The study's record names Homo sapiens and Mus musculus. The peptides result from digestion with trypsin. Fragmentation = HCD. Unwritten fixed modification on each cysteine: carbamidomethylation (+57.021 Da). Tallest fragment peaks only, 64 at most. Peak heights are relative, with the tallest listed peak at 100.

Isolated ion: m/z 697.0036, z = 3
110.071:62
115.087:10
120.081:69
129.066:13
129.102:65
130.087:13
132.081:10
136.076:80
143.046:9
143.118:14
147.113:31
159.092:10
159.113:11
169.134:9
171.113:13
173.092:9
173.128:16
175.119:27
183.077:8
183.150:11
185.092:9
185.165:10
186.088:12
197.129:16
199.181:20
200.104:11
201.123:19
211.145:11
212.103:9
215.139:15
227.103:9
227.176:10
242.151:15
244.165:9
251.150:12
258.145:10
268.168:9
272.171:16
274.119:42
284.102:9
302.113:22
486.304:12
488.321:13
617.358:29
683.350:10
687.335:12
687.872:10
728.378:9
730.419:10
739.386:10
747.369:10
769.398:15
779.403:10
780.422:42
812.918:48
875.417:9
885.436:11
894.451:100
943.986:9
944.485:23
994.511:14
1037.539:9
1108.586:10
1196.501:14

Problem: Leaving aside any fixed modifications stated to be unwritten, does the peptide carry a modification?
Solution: None to report.

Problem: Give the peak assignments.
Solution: Y immonium 136.076, W immonium 159.092, y1 175.119, int(GSL) 258.145, a2 274.119, b2-H2O 284.102, b2 302.113, y4 488.321, y5 617.358, y14^2+ 769.398, y6 780.422, y15^2+ 812.918, y16-H2O^2+ 885.436, y16^2+ 894.451, y10 1108.586, b11 1196.501

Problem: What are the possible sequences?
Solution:
1. DWYSGRTDAGSLYELTVR: 0.99

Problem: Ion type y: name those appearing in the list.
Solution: y1, y4, y5, y6, y10, y14, y15 and y16.

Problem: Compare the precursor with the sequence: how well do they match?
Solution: Theoretical m/z 697.0044; mass error -1.1 ppm.

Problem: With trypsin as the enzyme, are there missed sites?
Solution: Missed sites: 1, after R6.